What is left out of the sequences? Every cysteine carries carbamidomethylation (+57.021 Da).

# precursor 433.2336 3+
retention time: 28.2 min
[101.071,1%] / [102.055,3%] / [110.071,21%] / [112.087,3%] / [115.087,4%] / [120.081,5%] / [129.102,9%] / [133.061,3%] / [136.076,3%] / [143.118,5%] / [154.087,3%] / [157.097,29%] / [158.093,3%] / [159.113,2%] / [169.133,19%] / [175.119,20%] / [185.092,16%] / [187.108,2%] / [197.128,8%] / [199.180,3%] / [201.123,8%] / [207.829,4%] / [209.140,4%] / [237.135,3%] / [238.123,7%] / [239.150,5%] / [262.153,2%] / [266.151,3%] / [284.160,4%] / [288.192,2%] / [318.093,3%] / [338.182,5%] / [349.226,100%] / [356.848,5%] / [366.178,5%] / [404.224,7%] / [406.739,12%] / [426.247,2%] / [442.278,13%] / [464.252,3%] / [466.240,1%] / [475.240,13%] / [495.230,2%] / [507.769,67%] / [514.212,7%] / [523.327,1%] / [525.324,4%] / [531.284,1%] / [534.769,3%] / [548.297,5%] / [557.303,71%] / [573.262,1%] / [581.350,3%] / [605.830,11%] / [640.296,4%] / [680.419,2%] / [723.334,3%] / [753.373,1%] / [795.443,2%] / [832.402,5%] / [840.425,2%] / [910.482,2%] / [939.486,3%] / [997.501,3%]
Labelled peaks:
imm R-17: 112.087
a(2): 157.097
y(1)-17: 158.093
internal-VS-28: 159.113
internal-PV-28: 169.133
y(1): 175.119
b(2): 185.092
internal-VS: 187.108
internal-PV: 197.128
b(3)-18: 266.151
b(3): 284.160
internal-SDD: 318.093
y(6)(2+): 349.226
y(11)(3+): 404.224
y(7)(2+): 406.739
y(4): 442.278
y(8)(2+): 464.252
y(9)(2+): 507.769
internal-PVSDD: 514.212
y(10)-18(2+): 548.297
y(10)(2+): 557.303
y(5)-17: 581.350
y(11)(2+): 605.830
y(6)-17: 680.419
y(7)-17: 795.443
y(9)-17: 997.501
Best candidate: SPVSDDVRPAVR, probability 99%
Modified residues: none
Molecular formula: C54H92N18O19
Theoretical neutral mass: 1296.6786 Da
Precursor mass error: +0.3 ppm
Bond coverage: 8 of 11
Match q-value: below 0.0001
From protein: Metal ABC transporter ATPase (RAM_44630, A0A9R0P6T8)
Protein positions: 2-13
Species: Amycolatopsis mediterranei

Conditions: Sample origin: Amycolatopsis mediterranei S699. Sample conditions: material: cells. The peptides come from proteins digested with trypsin. The instrument in this experiment was Q Exactive.